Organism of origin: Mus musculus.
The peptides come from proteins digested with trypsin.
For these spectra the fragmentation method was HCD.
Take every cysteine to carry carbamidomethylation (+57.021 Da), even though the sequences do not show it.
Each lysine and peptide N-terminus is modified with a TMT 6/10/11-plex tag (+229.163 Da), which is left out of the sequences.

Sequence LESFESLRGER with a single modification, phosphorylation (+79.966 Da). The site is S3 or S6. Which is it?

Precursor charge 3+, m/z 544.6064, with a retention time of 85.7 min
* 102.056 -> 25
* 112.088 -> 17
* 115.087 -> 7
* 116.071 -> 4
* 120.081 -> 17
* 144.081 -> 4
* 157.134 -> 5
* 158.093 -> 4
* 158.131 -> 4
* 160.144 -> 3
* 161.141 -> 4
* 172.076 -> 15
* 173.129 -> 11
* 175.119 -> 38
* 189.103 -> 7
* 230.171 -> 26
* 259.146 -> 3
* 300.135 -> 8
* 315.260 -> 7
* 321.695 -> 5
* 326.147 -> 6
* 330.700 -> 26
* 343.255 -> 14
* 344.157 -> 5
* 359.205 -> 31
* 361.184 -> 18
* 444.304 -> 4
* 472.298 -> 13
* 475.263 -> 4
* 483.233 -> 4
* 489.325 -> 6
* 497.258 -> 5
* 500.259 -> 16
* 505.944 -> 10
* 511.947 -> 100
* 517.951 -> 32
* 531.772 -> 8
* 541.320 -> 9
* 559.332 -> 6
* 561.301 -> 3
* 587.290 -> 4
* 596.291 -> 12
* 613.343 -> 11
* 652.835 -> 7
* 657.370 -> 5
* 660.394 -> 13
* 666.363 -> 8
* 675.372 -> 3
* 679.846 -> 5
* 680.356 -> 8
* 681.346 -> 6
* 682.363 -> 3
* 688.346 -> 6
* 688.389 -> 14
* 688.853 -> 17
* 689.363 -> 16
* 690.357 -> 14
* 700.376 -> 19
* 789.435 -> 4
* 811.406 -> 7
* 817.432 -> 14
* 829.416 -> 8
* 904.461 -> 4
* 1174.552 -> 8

Compatible with y6++ at 359.205 and y8++ at 497.258: S3. Not compatible: S6. S3 is the site: LES(+79.97)FESLRGER.

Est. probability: 99%
Marked peaks:
y1 +R	175.119
y3 +GE	361.184
y4++ +R	259.146
y6++ +SL	359.205
y8++ +FE	497.258
b1 +L	343.255
b2 +E	472.298
y1-NH3	158.093
y3-NH3	344.157
y4-NH3	500.259
y5-NH3	613.343
y6-NH3	700.376
y7-NH3	829.416
y9-H3PO4++	531.772
y10-H3PO4++	596.291
b3-H3PO4	541.320
b4-H3PO4	688.389
b5-H3PO4	817.432
b6-H3PO4	904.461
b10-H3PO4++	680.356
a1	315.260
a2	444.304
precursor-H3PO4+++	511.947
immonium E	102.056
immonium R-NH3	112.088
immonium F	120.081
cleaved tag	230.171